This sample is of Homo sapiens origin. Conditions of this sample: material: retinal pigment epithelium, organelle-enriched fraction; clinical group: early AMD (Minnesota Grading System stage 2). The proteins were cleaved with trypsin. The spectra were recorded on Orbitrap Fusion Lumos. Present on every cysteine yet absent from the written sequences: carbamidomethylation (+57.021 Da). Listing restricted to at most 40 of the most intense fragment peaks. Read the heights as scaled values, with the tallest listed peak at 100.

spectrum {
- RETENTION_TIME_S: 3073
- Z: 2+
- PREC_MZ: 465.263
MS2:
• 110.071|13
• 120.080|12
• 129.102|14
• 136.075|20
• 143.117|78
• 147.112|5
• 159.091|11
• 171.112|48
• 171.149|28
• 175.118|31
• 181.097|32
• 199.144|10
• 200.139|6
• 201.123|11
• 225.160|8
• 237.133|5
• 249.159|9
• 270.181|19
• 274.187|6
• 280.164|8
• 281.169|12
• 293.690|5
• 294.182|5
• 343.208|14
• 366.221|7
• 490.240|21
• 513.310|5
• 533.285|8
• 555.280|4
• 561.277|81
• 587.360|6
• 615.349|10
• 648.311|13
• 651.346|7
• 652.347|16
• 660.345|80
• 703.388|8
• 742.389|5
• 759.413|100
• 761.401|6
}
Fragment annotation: 143.12 [a2], 159.09 [imm W], 171.11 [b2], 171.15 [internal VV-CO], 175.12 [y1], 199.14 [internal VV], 270.18 [b3], 490.24 [y3], 561.28 [y4], 660.35 [y5], 742.39 [y6-NH3], 759.41 [y6]
Candidate peptides:
- AVVVAWER [0.99]
Molecular formula: C43H68N12O11
Calculated monoisotopic mass: 928.5131 Da
Bonds covered: 5 of 7
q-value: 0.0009
Species: Homo sapiens
Neutral mass: 928.511 Da
Order not fixed by the main ion series: A1-V2, W6-E7